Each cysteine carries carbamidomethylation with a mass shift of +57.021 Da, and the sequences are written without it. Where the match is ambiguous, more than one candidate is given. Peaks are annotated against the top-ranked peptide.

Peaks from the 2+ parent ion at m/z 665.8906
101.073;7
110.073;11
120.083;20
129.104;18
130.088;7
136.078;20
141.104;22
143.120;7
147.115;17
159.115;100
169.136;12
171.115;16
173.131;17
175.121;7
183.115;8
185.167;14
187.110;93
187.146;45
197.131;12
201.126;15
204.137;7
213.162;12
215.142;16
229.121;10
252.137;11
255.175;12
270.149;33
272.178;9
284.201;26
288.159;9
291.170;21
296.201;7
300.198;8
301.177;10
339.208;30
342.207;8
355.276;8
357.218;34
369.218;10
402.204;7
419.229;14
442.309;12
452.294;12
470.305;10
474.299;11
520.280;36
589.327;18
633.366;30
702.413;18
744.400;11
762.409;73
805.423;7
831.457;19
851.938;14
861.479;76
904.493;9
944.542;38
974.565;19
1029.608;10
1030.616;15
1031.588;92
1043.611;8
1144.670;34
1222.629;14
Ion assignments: 147.115 [y1]; 204.137 [y2]; 291.170 [y3]; 419.229 [y4]; 520.280 [y5]; 633.366 [y6]; 762.409 [y7]; 861.479 [y8]; 974.565 [y9]; 1031.588 [y10]; 1144.670 [y11]; 187.110 [b2]; 300.198 [b3]; 357.218 [b4]; 470.305 [b5]; 129.104 [y1-18]; 130.088 [y1-17]; 402.204 [y4-17]; 744.400 [y7-18]; 339.208 [b4-18]; 452.294 [b5-18]; 159.115 [a2]; 442.309 [a5]; 143.120 [internal IG-28]; 171.115 [internal IG]; 185.167 [internal VI-28]; 187.146 [internal LT-28]; 197.131 [internal LT-18]; 201.126 [internal VE-28]; 213.162 [internal VI]; 215.142 [internal LT]; 229.121 [internal VE]; 284.201 [internal IGL]; 342.207 [internal LVE]; 101.073 [imm Q]
Candidate peptides:
* SVIGLVELTQSGK, probability 99%
Molecular formula: C58H103N15O20
Precursor error: +12.2 ppm
Cleavages seen: 11 of 12
Source protein: Amino acid ABC transporter substrate-binding protein/permease (RAK27_02840, A0AAW9K1D5)
Protein positions: 426-438
Protein's organism: Carnobacterium maltaromaticum
Neutral mass: 1329.767 Da
Cleavage: one end was not made by the enzyme
Order not shown by the fragments: S1-V2

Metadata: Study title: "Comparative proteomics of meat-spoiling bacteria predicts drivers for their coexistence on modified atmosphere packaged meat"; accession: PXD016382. Digestion enzyme: trypsin. Acquisition: HCD on Q Exactive HF-X.